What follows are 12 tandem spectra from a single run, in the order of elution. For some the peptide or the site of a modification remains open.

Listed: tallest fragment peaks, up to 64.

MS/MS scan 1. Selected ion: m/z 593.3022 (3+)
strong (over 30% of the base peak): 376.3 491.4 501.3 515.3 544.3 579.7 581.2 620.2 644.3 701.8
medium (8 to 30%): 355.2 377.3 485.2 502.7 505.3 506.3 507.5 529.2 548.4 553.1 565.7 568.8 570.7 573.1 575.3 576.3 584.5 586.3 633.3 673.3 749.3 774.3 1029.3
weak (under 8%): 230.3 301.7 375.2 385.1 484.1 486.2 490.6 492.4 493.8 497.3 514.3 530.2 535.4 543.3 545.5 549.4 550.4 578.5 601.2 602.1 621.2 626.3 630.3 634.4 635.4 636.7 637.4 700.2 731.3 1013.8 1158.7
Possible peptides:
1. (+229.16)-GLWSTDS(-18.01)AEEDK(+229.16): 0.75
2. (+229.16)-GLWSTD(-18.01)SAEEDK(+229.16): 0.10
Localization is not certain.
Measured neutral mass: 1776.885 Da
Ion assignments for the first candidate:
b9(2+): 579.7
y3: 620.2
b8(2+): 515.3
y2: 491.4
b11(2+): 701.8
y1: 376.3
b10(2+): 644.3
y8-H2O(2+): 544.3
y4: 749.3
b5: 774.3
b3: 586.3
b4: 673.3
y8(2+): 553.1
y7(2+): 502.7
b8: 1029.3
b9-H2O(2+): 570.7
y1+i: 377.3
y3+i: 621.2
y2+i: 492.4
y4-H2O: 731.3
b9: 1158.7
y4(2+): 375.2

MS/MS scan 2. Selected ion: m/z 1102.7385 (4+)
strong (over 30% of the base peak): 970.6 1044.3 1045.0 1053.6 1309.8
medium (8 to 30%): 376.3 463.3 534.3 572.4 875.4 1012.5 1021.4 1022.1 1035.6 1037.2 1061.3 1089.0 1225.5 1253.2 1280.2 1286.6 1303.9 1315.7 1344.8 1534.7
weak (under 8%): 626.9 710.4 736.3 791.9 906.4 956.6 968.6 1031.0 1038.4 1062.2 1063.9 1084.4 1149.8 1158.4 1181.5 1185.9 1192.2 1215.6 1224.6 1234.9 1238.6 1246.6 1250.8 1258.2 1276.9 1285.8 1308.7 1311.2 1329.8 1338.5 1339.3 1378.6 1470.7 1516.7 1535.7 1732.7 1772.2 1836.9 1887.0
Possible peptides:
1. (+229.16)-TINNQHSVESQDNDQPDYDSVAS(+79.97)DEDTDLETTASK(+229.16) with an M+1 precursor: 0.50
2. (+229.16)-TINNQHSVESQDNDQPDYDSVASDEDT(+79.97)DLETTASK(+229.16) with an M+1 precursor: 0.15
3. (+229.16)-TINNQHSVESQDNDQPDYDSVASDEDTDLET(+79.97)TASK(+229.16) with an M+1 precursor: 0.10
4. (+229.16)-TINNQHSVESQDNDQPDYDSVASDEDTDLETT(+79.97)ASK(+229.16) with an M+1 precursor: 0.10
Localization is not certain.
Measured neutral mass: 4406.925 Da (M+1 peak)
Ion assignments for the first candidate:
b15(2+): 970.6
y10: 1309.8
y25(2+): 1534.7
y2: 463.3
y3: 534.3
y1: 376.3
y20-H2O(2+): 1225.5
b23-H3PO4(2+): 1378.6
b14(2+): 906.4
b21(2+): 1308.7
y5: 736.3
b12(2+): 791.9
a9: 1224.6
b19(2+): 1215.6
b31(2+): 1887.0
b9(2+): 626.9
y24(2+): 1470.7

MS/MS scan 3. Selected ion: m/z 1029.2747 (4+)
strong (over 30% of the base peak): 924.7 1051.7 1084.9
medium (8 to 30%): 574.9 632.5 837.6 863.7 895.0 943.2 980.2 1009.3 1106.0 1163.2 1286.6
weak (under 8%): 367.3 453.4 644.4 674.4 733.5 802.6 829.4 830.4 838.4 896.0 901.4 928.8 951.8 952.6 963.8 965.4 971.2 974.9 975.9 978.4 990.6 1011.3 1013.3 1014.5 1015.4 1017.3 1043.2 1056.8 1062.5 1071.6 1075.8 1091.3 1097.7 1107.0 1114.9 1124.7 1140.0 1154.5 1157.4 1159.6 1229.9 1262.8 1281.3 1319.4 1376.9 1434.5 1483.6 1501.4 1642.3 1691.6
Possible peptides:
1. (+229.16)-VTVDTGVIPASEEK(+229.16)AET(+79.97)PTAAEDDNEGDK(+229.16)K(+229.16) with an M+1 precursor: 0.85
2. (+229.16)-VTVDTGVIPASEEK(+229.16)AET(+79.97)PTAAEDDN(+0.98)EGDK(+229.16)K(+229.16): 0.05
Deamidation and a 13C precursor both add about 1 Da.
Calculated monoisotopic mass: 4112.0861 Da; Intensity explained: 36%; Bonds covered: 10 of 29; Measured neutral mass: 4113.070 Da (M+1 peak)
Ion assignments for the first candidate:
b17-H3PO4(2+): 1084.9
y13(2+): 924.7
y6(2+): 574.9
y16-H2O(2+): 1106.0
y27-H3PO4(3+): 1163.2
y7(2+): 632.5
b14(2+): 943.2
b8: 1014.5
b4: 644.4
y2(2+): 367.3
b7: 901.4
b22-H3PO4(2+): 1319.4
b16(2+): 1043.2
b8+i: 1015.4
b24-H3PO4(2+): 1434.5
y16(2+): 1114.9
b23-H3PO4(2+): 1376.9
y2: 733.5
y4(2+): 453.4

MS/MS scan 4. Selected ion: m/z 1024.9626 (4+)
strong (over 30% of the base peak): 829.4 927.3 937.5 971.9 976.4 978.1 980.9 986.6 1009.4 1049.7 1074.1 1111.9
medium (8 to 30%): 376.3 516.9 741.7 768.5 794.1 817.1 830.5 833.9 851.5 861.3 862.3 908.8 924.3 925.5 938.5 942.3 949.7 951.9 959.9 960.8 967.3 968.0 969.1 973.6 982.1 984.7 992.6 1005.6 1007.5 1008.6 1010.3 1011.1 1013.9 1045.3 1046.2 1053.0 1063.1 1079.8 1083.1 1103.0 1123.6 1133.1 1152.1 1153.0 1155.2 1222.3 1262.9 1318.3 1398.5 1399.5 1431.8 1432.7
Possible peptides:
1. (+229.16)-QGSGS(+79.97)SQPMEVQEGYGFGSGDDPYSSAEPHVSGVK(+229.16) with an M+1 precursor: 0.25
2. (+229.16)-QGSGSS(+79.97)QPMEVQEGYGFGSGDDPYSSAEPHVSGVK(+229.16) with an M+1 precursor: 0.25
3. (+229.16)-QGS(+79.97)GSSQPMEVQEGYGFGSGDDPYSSAEPHVSGVK(+229.16) with an M+1 precursor: 0.20
4. (+229.16)-QGSGSSQPMEVQEGYGFGSGDDPYSSAEPHVS(+79.97)GVK(+229.16) with an M+1 precursor: 0.05
Localization is not certain.
Measured neutral mass: 4095.821 Da (M+1 peak)
Ion assignments for the first candidate:
y19-H2O(2+): 1074.1
y20(2+) or b19(2+): 1111.9
y17(2+): 980.9
y18(2+): 1009.4
y16(2+): 937.5
y13(2+): 794.1
y14(2+): 851.5
y19(2+): 1083.1
y1: 376.3
y20(3+): 741.7
b7-NH3: 924.3
b19-H3PO4(2+): 1063.1

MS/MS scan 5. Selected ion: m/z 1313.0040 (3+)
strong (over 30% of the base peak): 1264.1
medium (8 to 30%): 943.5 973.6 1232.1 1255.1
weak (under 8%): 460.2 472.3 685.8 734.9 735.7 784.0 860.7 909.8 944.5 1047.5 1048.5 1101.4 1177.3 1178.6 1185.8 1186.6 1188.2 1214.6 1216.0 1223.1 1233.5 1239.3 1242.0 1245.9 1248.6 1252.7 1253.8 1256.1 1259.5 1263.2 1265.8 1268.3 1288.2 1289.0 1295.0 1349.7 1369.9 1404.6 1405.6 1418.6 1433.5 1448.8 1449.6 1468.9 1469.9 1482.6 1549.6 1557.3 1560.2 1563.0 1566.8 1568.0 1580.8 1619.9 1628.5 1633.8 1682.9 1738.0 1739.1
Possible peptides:
1. (+229.16)-SSVK(+229.16)T(+79.97)PETVVPTAPELQASASTDQPVTSEPTSR with an M+1 precursor: 0.55
2. (+229.16)-S(+79.97)SVK(+229.16)TPETVVPTAPELQASASTDQPVTSEPTSR with an M+1 precursor: 0.15
3. (+229.16)-SS(+79.97)VK(+229.16)TPETVVPTAPELQASASTDQPVTSEPTSR with an M+1 precursor: 0.10
Localization is not certain.
Measured neutral mass: 3935.990 Da (M+1 peak)
Ion assignments for the first candidate:
y9: 973.6
b5-H3PO4: 943.5
b10: 1566.8
y23(2+): 1185.8
y15: 1563.0
b10+i: 1568.0
y16: 1633.8
b9-H3PO4(2+): 685.8
b5-H3PO4+i: 944.5
b10-H3PO4: 1468.9
b10-H3PO4+i: 1469.9
b5-H3PO4(2+): 472.3
b24-H3PO4(2+): 1433.5
b4: 860.7

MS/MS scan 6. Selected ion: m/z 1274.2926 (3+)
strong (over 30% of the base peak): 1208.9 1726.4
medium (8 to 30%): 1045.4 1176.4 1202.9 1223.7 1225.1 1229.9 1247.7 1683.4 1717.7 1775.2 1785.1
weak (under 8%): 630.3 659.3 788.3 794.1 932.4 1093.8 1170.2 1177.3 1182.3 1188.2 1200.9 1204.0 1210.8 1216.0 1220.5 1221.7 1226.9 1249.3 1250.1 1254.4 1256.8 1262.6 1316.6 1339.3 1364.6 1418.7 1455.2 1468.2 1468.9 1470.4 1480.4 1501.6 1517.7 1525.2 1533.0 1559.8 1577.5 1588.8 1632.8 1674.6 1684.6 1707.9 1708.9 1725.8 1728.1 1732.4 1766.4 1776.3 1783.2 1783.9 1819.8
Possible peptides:
1. (+229.16)-QTAEESGITNSASSTLLSEYNVTNNSVALRT(+79.97)PR with an M+1 precursor: 0.30
2. (+229.16)-QTAEESGITNSASSTLLSEYNVTNNS(+79.97)VALRTPR with an M+1 precursor: 0.25
3. (+229.16)-QTAEESGITNSASSTLLSEYNVT(+79.97)NNSVALRTPR with an M+1 precursor: 0.10
4. (+229.16)-QTAEESGITNSASS(+79.97)TLLSEYNVTNNSVALRTPR with an M+1 precursor: 0.05
Localization is not certain.
Measured neutral mass: 3819.856 Da (M+1 peak)
Ion assignments for the first candidate:
b22-H2O(2+): 1247.7
b31(2+): 1775.2
b8: 1045.4
b22(2+): 1256.8
b4: 659.3
b31-H3PO4(2+): 1725.8
b7: 932.4
b5: 788.3
b12: 1418.7
y14-H3PO4(2+): 794.1
y25-H3PO4(2+): 1339.3
y11-H3PO4: 1210.8
y22-H3PO4(2+): 1188.2

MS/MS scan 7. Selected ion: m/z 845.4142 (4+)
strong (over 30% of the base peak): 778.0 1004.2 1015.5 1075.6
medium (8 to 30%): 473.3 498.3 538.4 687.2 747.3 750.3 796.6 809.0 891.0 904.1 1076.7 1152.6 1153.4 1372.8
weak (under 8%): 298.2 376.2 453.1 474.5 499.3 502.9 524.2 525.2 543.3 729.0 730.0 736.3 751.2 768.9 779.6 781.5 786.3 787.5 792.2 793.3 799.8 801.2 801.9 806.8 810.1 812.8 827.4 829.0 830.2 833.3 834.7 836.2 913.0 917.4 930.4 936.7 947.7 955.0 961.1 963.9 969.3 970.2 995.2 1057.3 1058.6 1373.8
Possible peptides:
1. (+229.16)-VLTPPPLGAPEAPEPEPPPADDS(+79.97)PAEPEPR: 0.90
Calculated monoisotopic mass: 3377.6271 Da; Intensity explained: 48%; Bonds covered: 7 of 29; Measured neutral mass: 3377.628 Da; Termini: one end was not made by the enzyme
Ion assignments:
y14(2+): 778.0
y18(2+): 1004.2
b9: 1075.6
y21(2+): 1152.6
y16(2+): 891.0
b9(2+): 538.4
b12(2+): 687.2
b9+i: 1076.7
b12: 1372.8
y4: 498.3
b16-H2O(2+): 904.1
b7: 947.7
y18-H3PO4(2+): 955.0
b3: 543.3
b12+i: 1373.8
b16(2+): 913.0
y4+i: 499.3

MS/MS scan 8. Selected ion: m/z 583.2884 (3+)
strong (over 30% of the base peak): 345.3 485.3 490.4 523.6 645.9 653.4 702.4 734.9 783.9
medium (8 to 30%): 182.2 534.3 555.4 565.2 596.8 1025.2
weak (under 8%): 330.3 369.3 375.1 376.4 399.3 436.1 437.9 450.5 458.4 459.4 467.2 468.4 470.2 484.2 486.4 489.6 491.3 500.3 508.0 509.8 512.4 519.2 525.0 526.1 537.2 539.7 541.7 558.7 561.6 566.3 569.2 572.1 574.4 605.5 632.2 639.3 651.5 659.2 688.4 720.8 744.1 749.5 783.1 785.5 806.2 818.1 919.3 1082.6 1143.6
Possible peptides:
1. (+229.16)-ALAPS(+79.97)PPAEFIYY: 0.90
Calculated monoisotopic mass: 1746.8473 Da; Intensity explained: 66%; Bonds covered: 7 of 12; Measured neutral mass: 1746.843 Da; Termini: one end was not made by the enzyme
Ion assignments:
b11(2+): 702.4
b12(2+): 783.9
b11-H3PO4(2+): 653.4
b12-H3PO4(2+): 734.9
b3: 485.3
y2: 345.3
b9-H3PO4(2+): 523.6
b10(2+): 645.9
b10-H3PO4(2+): 596.8
y1: 182.2
b3+i: 486.4
y4: 605.5
b8(2+): 508.0
b9: 1143.6
y3: 458.4
b5: 749.5
b5-H3PO4: 651.5

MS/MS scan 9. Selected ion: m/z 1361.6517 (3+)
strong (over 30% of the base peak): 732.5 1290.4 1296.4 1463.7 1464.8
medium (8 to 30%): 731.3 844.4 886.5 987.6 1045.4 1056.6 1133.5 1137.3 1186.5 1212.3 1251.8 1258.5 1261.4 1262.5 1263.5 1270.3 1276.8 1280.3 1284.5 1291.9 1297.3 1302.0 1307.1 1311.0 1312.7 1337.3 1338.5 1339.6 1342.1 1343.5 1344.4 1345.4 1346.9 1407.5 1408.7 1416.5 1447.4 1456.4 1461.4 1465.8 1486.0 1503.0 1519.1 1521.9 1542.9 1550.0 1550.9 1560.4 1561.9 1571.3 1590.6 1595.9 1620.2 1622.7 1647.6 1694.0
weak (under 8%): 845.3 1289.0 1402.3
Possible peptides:
1. (+229.16)-K(+229.16)SPDLGEYDPLTQ(+0.98)ADS(+79.97)DES(+79.97)EDDLVLNLQK(+229.16): 0.30
2. (+229.16)-K(+229.16)SPDLGEYDPLTQADS(+79.97)DES(+79.97)EDDLVLNLQK(+229.16) with an M+1 precursor: 0.25
3. (+229.16)-K(+229.16)SPDLGEYDPLT(+79.97)QADS(+79.97)DESEDDLVLNLQK(+229.16) with an M+1 precursor: 0.15
Measured neutral mass: 4081.933 Da
Ion assignments for the first candidate:
b9(2+): 732.5
b9: 1463.7
b9+i: 1464.8
b15(2+): 1045.4
y5: 844.4
b4: 886.5
y7 or b6: 1056.6
b21-H3PO4(2+): 1407.5
b24(2+): 1620.2
b17(2+): 1186.5
y4: 731.3
y24(2+) or b10-H2O: 1542.9
y5+i: 845.3

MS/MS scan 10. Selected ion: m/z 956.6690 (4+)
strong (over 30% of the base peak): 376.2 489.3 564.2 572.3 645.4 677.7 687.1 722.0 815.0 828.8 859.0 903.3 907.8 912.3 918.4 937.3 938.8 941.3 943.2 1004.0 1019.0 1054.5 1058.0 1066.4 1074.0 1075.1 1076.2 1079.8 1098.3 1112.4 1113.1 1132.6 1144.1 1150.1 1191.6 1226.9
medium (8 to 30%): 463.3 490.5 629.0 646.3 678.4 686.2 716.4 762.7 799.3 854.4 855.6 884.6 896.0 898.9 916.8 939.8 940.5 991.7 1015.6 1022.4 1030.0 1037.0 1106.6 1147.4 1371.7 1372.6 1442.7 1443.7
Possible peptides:
1. (+229.16)-LEFSSSPDSLSTINDWDDMDDFDTS(+79.97)ETSK(+229.16) with an M+1 precursor: 0.40
2. (+229.16)-LEFSSSPDSLSTINDWDDMDDFDT(+79.97)SETSK(+229.16) with an M+1 precursor: 0.15
3. (+229.16)-LEFSSS(+79.97)PDSLSTINDWDDMDDFDTSETSK(+229.16) with an M+1 precursor: 0.05
Localization is not certain.
Measured neutral mass: 3822.647 Da (M+1 peak)
Ion assignments for the first candidate:
y7: 1076.2
y1: 376.2
y13(2+): 907.8
y3: 564.2
b15(2+): 912.3
y10-H3PO4(2+) or a4: 678.4
y2: 463.3
b14(2+): 854.4

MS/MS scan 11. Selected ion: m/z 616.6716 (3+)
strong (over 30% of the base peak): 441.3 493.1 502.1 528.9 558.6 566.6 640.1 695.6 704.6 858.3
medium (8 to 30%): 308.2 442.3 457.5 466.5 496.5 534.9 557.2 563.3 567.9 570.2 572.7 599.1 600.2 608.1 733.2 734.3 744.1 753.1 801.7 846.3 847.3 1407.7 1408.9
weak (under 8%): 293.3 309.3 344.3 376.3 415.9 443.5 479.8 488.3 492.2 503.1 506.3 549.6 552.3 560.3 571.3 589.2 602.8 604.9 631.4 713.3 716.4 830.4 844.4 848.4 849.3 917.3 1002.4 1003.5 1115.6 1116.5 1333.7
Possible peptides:
1. (+229.16)-YLPLNTALYEPPLD: 0.90
Calculated monoisotopic mass: 1846.9920 Da; Intensity explained: 66%; Bonds covered: 11 of 13; Measured neutral mass: 1846.993 Da; Termini: one end was not made by the enzyme
Ion assignments:
b10(2+): 704.6
b7-H2O(2+): 493.1
b8(2+): 558.6
b7(2+): 502.1
y4: 441.3
b13(2+): 858.3
b9(2+): 640.1
b10-H2O(2+): 695.6
y6: 733.2
b11-H2O(2+): 744.1
y7: 846.3
b11(2+): 753.1
y4+i: 442.3
y6+i: 734.3
b12(2+): 801.7
y7+i: 847.3
b10: 1407.7
y5: 570.2
b4: 716.4
y3: 344.3
b2: 506.3
b7: 1002.4
b8: 1115.6
y8: 917.3
y5-H2O: 552.3
b7+i: 1003.5
b5: 830.4
b2-H2O: 488.3
y5+i: 571.3

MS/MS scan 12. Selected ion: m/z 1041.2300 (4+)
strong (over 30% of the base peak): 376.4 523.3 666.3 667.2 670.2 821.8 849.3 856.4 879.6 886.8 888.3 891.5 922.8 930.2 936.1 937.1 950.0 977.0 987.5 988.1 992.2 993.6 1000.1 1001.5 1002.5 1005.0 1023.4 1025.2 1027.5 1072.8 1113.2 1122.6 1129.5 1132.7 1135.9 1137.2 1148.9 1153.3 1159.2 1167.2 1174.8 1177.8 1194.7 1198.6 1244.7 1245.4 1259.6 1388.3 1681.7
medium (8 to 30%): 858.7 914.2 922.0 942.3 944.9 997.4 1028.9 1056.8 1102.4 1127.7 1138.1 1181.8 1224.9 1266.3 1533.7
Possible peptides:
1. (+229.16)-TDADS(+79.97)ESDNSDNNTIFVQGLGEGVSTDQVGEFFK(+229.16) with an M+1 precursor: 0.30
2. (+229.16)-TDADSES(+79.97)DNSDNNTIFVQGLGEGVSTDQVGEFFK(+229.16) with an M+1 precursor: 0.30
3. (+229.16)-TDADSESDNS(+79.97)DNNTIFVQGLGEGVSTDQVGEFFK(+229.16) with an M+1 precursor: 0.15
4. (+229.16)-T(+79.97)DADSESDNSDNNTIFVQGLGEGVSTDQVGEFFK(+229.16) with an M+1 precursor: 0.10
Localization is not certain.
Measured neutral mass: 4160.891 Da (M+1 peak)
Ion assignments for the first candidate:
y5: 856.4
y1: 376.4
y19(2+): 1137.2
y3: 670.2
y2: 523.3
b24(2+): 1388.3
y8: 1198.6
y29(2+) or b30(2+): 1681.7
b15(2+): 944.9
b7-H2O: 997.4
a8: 1102.4

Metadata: The sample analysed here came from Homo sapiens. The study examines how short (3 h) amino acid withdrawal remodels the phosphoproteome of cytosolic and nuclear fractions of HEK293T cells. Fractionated samples from fed and starved cells were combined by TMT labelling, enriched for phosphopeptides and split into high-pH fractions. Sample details: strain: HEK293T; material: cells; extract: phosphopeptide enrichment (Fe-NTA); fraction: 5. Proteolysis was carried out with trypsin. MS2 spectra: CID, acquired on Orbitrap Fusion Lumos. Expect fragment mass errors of up to 0.5 m/z.